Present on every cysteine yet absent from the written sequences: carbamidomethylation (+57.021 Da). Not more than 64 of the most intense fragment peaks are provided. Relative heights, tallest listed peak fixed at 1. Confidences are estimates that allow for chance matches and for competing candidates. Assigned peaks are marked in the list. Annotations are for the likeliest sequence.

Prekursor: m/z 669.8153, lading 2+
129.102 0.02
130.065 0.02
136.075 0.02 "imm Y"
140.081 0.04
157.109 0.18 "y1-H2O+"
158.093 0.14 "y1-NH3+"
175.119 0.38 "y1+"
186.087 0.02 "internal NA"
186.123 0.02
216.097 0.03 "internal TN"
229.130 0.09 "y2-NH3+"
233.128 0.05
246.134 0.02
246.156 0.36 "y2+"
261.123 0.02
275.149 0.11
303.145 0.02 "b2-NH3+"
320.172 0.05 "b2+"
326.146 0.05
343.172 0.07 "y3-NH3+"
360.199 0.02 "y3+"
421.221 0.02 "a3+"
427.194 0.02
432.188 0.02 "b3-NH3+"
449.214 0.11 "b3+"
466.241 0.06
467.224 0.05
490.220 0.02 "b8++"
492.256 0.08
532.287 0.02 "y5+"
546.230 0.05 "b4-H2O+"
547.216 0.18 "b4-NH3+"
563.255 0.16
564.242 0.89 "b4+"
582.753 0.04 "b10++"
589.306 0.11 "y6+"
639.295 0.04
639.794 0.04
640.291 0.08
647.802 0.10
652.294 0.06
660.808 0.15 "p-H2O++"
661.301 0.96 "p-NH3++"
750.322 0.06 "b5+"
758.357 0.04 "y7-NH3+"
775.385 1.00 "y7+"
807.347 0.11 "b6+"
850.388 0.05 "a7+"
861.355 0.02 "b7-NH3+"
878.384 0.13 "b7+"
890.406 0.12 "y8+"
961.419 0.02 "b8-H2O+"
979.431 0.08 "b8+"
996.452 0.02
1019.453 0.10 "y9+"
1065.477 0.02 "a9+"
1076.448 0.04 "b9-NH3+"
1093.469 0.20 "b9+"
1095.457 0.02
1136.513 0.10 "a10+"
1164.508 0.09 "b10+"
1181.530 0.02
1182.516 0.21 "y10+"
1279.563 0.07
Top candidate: RYQ(deam)DWGATNAR [99%]
PTMs: deamidation on Q3
Monoisotopic mass: 1337.6113 Da
Mass error: +3.6 ppm
Matched intensity: 85%
Backbone bonds with an ion: 10 of 10
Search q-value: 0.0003
Order not shown by the fragments: none

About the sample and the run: In terms of species, the sample is from Homo sapiens. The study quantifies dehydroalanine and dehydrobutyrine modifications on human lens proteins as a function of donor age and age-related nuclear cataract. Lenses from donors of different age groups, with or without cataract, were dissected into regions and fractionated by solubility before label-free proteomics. Sample details: material: lens fiber cells; extract: urea-soluble fraction; lens region: inner nucleus. Proteins were digested with trypsin. Which instrument and fragmentation? Q Exactive and HCD.